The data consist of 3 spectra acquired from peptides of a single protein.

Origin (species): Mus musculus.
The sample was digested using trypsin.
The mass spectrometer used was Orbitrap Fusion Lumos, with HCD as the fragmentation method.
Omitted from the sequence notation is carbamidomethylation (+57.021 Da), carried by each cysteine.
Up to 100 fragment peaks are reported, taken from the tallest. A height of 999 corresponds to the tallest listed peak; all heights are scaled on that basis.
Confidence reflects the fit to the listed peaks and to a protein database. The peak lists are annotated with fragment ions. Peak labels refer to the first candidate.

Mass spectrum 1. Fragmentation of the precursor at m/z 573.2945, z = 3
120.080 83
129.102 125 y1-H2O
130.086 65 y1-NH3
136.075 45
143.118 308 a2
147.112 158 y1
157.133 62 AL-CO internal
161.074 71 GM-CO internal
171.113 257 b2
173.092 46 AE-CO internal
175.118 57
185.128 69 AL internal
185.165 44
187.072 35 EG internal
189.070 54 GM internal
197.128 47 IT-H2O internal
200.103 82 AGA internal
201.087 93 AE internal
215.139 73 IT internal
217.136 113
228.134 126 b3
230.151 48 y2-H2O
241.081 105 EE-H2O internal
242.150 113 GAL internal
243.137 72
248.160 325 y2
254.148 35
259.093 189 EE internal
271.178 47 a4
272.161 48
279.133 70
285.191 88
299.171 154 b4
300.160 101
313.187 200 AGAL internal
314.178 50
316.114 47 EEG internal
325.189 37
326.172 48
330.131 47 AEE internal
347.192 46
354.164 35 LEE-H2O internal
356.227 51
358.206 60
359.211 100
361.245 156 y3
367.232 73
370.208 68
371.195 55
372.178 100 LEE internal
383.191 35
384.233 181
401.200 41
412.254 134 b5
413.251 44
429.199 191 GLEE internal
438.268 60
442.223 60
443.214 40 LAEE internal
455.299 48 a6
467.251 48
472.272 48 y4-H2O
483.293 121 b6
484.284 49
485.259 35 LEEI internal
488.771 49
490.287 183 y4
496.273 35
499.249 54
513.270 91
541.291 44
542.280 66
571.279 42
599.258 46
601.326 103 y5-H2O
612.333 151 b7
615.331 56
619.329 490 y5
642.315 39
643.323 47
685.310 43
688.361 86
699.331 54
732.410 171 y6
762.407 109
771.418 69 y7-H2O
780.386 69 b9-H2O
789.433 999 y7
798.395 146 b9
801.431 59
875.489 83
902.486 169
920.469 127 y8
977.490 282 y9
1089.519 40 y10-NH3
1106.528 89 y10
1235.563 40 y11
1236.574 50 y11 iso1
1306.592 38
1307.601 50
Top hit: VAGALAEEGMGLEEITK
Estimated probability: 99%

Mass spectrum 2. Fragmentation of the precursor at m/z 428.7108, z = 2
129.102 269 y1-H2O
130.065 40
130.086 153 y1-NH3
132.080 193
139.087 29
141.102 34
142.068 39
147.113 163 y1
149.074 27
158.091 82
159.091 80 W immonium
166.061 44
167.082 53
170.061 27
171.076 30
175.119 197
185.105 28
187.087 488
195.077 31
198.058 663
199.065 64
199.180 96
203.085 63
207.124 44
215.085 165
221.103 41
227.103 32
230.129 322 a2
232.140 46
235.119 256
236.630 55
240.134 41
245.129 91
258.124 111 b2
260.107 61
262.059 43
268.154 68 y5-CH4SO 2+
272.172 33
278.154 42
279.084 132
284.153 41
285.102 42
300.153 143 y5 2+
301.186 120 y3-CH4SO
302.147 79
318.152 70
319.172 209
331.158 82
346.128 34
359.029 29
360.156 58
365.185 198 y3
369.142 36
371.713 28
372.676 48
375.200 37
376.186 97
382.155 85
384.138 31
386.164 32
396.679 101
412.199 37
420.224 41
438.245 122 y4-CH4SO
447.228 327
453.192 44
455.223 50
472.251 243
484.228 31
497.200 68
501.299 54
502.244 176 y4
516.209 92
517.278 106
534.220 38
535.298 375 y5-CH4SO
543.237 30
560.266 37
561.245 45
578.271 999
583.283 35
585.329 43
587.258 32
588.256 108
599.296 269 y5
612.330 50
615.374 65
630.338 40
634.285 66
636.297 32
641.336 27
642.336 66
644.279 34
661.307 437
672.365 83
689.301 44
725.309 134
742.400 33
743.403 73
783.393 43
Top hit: AWPHM[Oxidation]AK
Estimated probability: 95%

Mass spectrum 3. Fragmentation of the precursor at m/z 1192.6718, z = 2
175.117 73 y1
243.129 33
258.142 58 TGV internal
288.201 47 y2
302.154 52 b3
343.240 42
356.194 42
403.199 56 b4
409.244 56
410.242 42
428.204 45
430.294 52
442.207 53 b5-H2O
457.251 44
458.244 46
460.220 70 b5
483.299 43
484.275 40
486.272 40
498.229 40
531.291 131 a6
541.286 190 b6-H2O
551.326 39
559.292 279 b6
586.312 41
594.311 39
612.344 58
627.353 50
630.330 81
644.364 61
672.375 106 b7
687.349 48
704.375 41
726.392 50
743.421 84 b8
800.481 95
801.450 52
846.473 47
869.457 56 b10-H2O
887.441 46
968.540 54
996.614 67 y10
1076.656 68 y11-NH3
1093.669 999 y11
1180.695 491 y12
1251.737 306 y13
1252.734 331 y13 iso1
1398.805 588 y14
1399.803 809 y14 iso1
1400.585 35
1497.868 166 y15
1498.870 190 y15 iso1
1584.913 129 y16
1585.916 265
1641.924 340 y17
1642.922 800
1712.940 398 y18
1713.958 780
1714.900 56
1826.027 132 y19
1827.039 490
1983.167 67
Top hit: GMLTGVIAGSVFASPPVGSILAAIR
Estimated probability: 99%

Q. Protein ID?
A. Triokinase/FMN cyclase (Tkfc, Q8VC30).

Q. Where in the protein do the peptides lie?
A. GMLTGVIAGSVFASPPVGSILAAIR (70-94), VAGALAEEGMGLEEITK (163-179), AWPHMAK (335-341).

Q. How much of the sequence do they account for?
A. Residue count: 49 covered of 578 total (8%).